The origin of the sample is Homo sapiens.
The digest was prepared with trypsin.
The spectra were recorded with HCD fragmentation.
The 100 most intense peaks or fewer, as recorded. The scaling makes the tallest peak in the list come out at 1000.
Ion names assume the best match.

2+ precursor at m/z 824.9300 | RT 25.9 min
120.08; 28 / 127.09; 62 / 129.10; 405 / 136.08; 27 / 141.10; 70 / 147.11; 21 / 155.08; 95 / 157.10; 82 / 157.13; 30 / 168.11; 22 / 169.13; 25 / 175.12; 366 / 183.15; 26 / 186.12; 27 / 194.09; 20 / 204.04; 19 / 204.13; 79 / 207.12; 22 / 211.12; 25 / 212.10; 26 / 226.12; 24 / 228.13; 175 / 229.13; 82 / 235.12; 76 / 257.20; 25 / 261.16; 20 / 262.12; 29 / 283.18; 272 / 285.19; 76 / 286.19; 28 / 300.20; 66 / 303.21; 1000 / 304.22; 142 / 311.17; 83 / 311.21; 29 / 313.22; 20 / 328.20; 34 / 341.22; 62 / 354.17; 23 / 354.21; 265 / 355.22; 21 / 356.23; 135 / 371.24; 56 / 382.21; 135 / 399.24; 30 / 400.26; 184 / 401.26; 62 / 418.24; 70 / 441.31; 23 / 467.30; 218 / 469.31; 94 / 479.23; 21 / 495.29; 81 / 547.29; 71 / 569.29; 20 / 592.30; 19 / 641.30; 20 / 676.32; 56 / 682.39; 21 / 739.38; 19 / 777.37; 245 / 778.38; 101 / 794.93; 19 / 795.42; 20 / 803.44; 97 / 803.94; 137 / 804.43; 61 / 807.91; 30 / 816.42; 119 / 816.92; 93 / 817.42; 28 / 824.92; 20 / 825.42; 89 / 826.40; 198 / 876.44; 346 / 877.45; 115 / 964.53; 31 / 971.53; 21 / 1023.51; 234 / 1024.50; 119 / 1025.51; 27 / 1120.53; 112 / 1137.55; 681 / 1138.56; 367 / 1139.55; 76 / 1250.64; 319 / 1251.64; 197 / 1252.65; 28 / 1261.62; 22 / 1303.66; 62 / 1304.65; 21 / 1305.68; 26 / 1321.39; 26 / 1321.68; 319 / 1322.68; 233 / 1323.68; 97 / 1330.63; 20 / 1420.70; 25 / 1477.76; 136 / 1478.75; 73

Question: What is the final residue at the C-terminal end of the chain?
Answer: R, arginine.

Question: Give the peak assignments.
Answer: 175.12 (y1 +R), 303.21 (y2 +K), 418.24 (y3 +D), 547.29 (y4 +E), 676.32 (y5 +E), 777.37 (y6 +T), 876.44 (y7 +V), 1023.51 (y8 +F), 1137.55 (y9 +N), 569.29 (y9^2), 1250.64 (y10 +I), 1321.68 (y11 +A), 1477.76 (y13 +GV), 739.38 (y13^2), 229.13 (b2 +(carb)-KG), 328.20 (b3 +V), 399.24 (b4 +A), 286.19 (y2-17), 1120.53 (y9-17), 1303.66 (y11-18), 211.12 (b2-18), 212.10 (b2-17), 311.17 (b3-17), 382.21 (b4-17), 495.29 (b5-17), 300.20 (a3), 371.24 (a4), 816.42 (precursor-17^2), 129.10 (internal GV-28), 157.10 (internal GV), 228.13 (internal IN), 262.12 (internal NF), 341.22 (internal GVAI), 120.08 (imm F), 304.22 (y2+i), 778.38 (y6+i), 816.92 (precursor-17^2+i), 877.45 (y7+i), 1138.56 (y9+i), 1139.55 (y9+2i), 1251.64 (y10+i), 1252.65 (y10+2i), 1304.65 (y11-18+i), 1322.68 (y11+i), 1323.68 (y11+2i), 1478.75 (y13+i)

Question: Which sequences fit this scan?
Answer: (carb)-KGVAINFVTEEDKR 90%

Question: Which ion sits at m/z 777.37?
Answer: That's y6 at m/z 777.37, in other words the last 6 residues (TEEDKR), charge 1+.

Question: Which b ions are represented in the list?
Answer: b2, b3 and b4.